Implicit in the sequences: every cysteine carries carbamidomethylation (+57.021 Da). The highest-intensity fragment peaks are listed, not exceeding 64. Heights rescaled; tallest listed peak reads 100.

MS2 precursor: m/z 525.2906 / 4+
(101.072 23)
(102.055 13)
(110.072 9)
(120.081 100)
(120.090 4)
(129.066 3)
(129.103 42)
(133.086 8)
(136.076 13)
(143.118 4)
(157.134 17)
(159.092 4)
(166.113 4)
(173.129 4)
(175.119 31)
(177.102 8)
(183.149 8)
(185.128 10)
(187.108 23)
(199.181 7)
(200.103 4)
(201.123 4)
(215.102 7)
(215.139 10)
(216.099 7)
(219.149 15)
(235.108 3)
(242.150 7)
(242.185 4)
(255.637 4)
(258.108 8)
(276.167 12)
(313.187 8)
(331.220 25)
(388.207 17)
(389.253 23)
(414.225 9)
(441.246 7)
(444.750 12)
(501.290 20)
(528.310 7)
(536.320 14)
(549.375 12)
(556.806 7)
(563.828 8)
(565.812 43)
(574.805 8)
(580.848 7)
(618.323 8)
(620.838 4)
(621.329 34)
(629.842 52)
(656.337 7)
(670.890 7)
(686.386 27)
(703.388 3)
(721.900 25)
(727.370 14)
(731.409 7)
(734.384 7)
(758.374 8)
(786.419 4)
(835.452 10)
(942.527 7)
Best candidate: LAQQSQALQELISELDRR
Estimated confidence: good
Could also be: -
Mods: none
Molecular formula: C88H152N28O31
Error: +7.4 ppm
Share of listed intensity explained: 51%
From protein: E3 ubiquitin-protein ligase TRIM21 (TRIM21, P19474)
Residues: 218-235
Species: Homo sapiens
Ion assignments:
imm(Q) 101.072
imm(E) 102.055
a2 157.134
y2(2+) 166.113
internal IS-CO 173.129
y1 175.119
b2 185.128
internal AQ 200.103
internal IS 201.123
internal QS 216.099
internal LQ 242.150
internal QE 258.108
b3 313.187
y2 331.220
y6(2+) 388.207
b4 441.246
y7(2+) 444.750
y8(2+) 501.290
y9-H2O(2+) 556.806
y9(2+) 565.812
y10-H2O(2+) 620.838
y10-NH3(2+) 621.329
y10(2+) 629.842
b6 656.337
y11(2+) 686.386
y12(2+) 721.900
b7 727.370
y6-NH3 758.374

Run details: Material from Homo sapiens was analysed. Digestion enzyme: trypsin. For these spectra the fragmentation method was HCD.